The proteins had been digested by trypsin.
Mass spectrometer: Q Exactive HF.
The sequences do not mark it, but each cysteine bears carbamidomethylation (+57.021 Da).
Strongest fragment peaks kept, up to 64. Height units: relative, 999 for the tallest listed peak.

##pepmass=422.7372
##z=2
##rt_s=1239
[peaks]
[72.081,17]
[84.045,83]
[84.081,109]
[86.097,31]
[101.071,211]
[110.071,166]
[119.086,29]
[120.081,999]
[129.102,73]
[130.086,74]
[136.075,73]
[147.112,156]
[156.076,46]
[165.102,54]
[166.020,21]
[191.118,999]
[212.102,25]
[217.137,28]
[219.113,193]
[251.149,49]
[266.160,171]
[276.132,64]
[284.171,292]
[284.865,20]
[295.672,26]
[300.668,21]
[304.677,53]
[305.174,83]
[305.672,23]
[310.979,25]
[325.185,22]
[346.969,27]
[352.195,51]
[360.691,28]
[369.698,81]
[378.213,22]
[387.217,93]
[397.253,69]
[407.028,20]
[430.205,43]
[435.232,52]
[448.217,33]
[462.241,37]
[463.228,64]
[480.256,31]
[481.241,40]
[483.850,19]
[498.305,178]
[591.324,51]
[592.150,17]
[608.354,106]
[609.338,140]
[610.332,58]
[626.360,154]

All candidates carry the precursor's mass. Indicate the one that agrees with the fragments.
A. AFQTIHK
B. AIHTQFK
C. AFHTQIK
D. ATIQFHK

The peptide is AFQTIHK (A). Matched b and y ion counts: 8 for A, 2 for B, 4 for C and 3 for D.

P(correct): 0.99
Assignments: 120.081 is Imm-F, 191.118 is a2, 284.171 is y2, 101.071 is Imm-Q, 219.113 is b2, 498.305 is y4, 266.160 is y2-H2O, 110.071 is Imm-H, 147.112 is y1, 626.360 is y5, 609.338 is y5-NH3, 84.081 is Imm-K-NH3, 608.354 is y5-H2O, 387.217 is y6^2, 84.045 is Imm-Q-NH3, 305.174 is y5-NH3^2, 130.086 is y1-NH3, 129.102 is y1-H2O, 397.253 is y3, 276.132 is int(FQ), 304.677 is y5-H2O^2, 352.195 is int(TIH), 251.149 is int(IH), 430.205 is b4-H2O, 448.217 is b4, 480.256 is int(QTIH), 86.097 is Imm-L/I, 378.213 is y6-H2O^2